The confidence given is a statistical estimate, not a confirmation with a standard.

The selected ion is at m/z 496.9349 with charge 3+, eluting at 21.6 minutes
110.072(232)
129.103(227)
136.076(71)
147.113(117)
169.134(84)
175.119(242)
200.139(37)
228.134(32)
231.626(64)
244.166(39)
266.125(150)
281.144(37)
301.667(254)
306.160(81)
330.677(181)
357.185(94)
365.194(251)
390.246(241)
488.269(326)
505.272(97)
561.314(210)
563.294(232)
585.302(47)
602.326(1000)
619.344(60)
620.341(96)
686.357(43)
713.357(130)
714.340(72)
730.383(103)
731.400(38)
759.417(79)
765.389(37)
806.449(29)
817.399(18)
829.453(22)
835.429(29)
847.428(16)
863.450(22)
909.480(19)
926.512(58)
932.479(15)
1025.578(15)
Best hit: TPHQVPVQPDKSR
How sure: confident, 99%
Could also be: none in contention
Mods: none; Formula: C64H105N21O20; Calculated monoisotopic mass: 1487.7845 Da; Explained intensity: 67%; Cleavages seen: 8 of 12; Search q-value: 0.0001; Taxon: Mus musculus
Matched peaks:
175.119  y1
390.246  y3
505.272  y4
602.326  y5
301.667  y5++
730.383  y6
829.453  y7
926.512  y8
1025.578  y9
563.294  b5
330.677  b6++
759.417  b7
585.302  y5-NH3
713.357  y6-NH3
357.185  y6-NH3++
909.480  y8-NH3
200.139  QV-CO internal
228.134  QV internal
266.125  HQ internal
365.194  HQV internal
110.072  imm H

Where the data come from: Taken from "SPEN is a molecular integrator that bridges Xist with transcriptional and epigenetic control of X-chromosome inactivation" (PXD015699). Biological source: Mus musculus. Sample conditions: material: nuclear extract; extract: GFP-trap immunoprecipitate. The digestion used trypsin. Peptides were fragmented with HCD and the spectra were recorded on Q Exactive HF-X.